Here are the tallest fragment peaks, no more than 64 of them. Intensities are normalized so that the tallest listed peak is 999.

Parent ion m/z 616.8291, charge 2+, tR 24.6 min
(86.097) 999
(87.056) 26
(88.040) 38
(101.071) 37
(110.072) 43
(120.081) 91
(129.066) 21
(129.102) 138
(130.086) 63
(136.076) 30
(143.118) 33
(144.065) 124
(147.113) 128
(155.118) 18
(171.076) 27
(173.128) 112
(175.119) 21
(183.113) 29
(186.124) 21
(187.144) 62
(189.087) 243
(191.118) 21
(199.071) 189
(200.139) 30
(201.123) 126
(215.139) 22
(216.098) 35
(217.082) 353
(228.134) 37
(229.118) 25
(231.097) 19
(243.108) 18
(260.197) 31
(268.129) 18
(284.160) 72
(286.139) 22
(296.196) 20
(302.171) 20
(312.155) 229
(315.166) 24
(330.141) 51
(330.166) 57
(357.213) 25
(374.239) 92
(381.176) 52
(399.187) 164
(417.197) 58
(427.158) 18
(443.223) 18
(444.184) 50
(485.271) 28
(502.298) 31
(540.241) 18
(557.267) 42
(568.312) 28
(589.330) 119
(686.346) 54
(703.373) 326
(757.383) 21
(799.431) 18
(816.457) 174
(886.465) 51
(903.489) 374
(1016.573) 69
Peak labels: y1 +K at 147.113, y2 +I at 260.197, y3 +N at 374.239, y4 +Q at 502.298, y5 +S at 589.330, y6 +N at 703.373, y7 +I at 816.457, y8 +S at 903.489, y9 +L at 1016.573, b2 +DT at 217.082, b3 +L at 330.166, b4 +S at 417.197, y1-H2O at 129.102, y1-NH3 at 130.086, y3-NH3 at 357.213, y4-NH3 at 485.271, y6-NH3 at 686.346, y7-NH3 at 799.431, y8-NH3 at 886.465, b2-H2O at 199.071, b3-H2O at 312.155, b4-H2O at 399.187, a1 at 88.040, a2 at 189.087, a3 at 302.171, int. LS-CO at 173.128, int. LS-H2O at 183.113, int. TL-CO at 187.144, int. IN-CO at 200.139, int. LS at 201.123, int. TL at 215.139, int. SQ at 216.098, int. IN at 228.134, int. QN at 243.108, int. SIN at 315.166, int. NSQ at 330.141, int. INSQ at 443.223, int. NSQN at 444.184, L/I immonium at 86.097, N immonium at 87.056, Q immonium at 101.071
ID: DTLSINSQNIK
Posterior probability: 99%
Mods: none; Precursor mass error: +2.3 ppm; Share of listed intensity explained: 85%; Bond coverage: 9 of 10; Order not shown by the fragments: D1-T2

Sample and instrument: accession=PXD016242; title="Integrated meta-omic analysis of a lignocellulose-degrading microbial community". Sample details: organism: SEM1b microbial consortium (Ruminiclostridium thermocellum, Coprothermobacter proteolyticus, Methanothermobacter thermautotrophicus and others); material: cells from culture; medium: spruce cellulose medium; time: 23 h. Proteins were subjected to digestion with trypsin. Spectra were acquired by HCD fragmentation; the instrument was Q Exactive.